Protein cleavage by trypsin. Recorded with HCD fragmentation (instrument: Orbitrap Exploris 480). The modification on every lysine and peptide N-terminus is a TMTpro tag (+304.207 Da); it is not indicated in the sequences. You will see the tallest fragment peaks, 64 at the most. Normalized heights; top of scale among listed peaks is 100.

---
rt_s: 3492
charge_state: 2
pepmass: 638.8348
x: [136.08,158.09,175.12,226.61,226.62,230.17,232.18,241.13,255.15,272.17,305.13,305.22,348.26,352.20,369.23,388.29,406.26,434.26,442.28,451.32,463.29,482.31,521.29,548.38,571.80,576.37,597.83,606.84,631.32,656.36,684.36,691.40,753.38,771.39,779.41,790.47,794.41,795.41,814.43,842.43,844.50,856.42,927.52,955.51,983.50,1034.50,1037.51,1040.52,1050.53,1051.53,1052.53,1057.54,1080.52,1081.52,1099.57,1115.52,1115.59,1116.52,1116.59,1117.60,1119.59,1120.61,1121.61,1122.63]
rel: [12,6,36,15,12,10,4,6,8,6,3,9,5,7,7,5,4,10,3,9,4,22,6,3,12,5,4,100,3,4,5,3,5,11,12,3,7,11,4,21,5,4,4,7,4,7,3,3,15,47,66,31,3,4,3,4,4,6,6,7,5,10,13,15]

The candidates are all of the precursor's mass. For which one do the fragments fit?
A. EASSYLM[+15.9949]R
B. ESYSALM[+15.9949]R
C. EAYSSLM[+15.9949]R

B, ESYSALM[+15.9949]R. How many b and y ions match? 4 for A, 7 for B and 4 for C.

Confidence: confident
Ion assignments: 136.08 = immonium Y; 158.09 = y1-17; 175.12 = y1; 305.13 = y2-17; 305.22 = whole tag; 406.26 = a1; 434.26 = b1; 442.28 = y4-64; 521.29 = b2; 606.84 = parent-64^2; 656.36 = a3; 684.36 = b3; 753.38 = b4-18; 771.39 = b4; 779.41 = y7-64; 814.43 = a5; 842.43 = b5; 927.52 = a6; 955.51 = b6